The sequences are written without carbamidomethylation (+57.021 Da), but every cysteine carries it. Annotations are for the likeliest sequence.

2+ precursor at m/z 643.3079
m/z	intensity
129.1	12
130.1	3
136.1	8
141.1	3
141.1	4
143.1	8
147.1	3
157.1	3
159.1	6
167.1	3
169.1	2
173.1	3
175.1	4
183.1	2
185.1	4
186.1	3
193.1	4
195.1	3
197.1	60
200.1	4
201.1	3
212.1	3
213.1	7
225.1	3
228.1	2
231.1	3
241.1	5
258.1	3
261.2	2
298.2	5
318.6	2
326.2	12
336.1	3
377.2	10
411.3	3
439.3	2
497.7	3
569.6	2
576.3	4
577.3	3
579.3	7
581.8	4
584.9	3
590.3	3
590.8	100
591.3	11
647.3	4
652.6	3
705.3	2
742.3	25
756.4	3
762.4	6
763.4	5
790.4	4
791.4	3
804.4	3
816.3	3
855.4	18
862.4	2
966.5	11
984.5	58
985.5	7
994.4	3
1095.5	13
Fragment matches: 197.1 (b2-H3PO4+), 984.5 (b10-H3PO4+), 855.4 (b9-H3PO4+), 129.1 (y1-H2O+), 326.2 (b3-H3PO4+), 985.5 (b10-H3PO4+ isotope), 647.3 (y7+), 590.3 (y6+), 147.1 (y1+), 862.4 (y9+)
Best match: IT[Phospho]ESKGVGTEGK, probability 0.95
Mods: phosphorylation on T2
Formula: C50H89N14O23P
Calculated mass: 1284.5963 Da
Residues the ladder does not order: I1-E3, S4-K5, V7-G11

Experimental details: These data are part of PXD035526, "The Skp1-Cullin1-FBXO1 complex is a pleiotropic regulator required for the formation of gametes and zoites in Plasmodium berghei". Sample: Plasmodium berghei anka. The study examines the role of the SKP1/Cullin1/FBXO1 E3 ubiquitin ligase complex across Plasmodium berghei development. These runs are anti-HA co-immunoprecipitations of HA-tagged complex components (for example RBX1, SKP1, FBXO1, FBXL2, CDPK1) from purified gametocytes or ookinetes, compared with untagged wild-type controls, to identify interacting proteins. Experimental condition: strain: ANKA; extract: anti-HA co-immunoprecipitation. The fragment scans are low resolution (about ±0.5 m/z).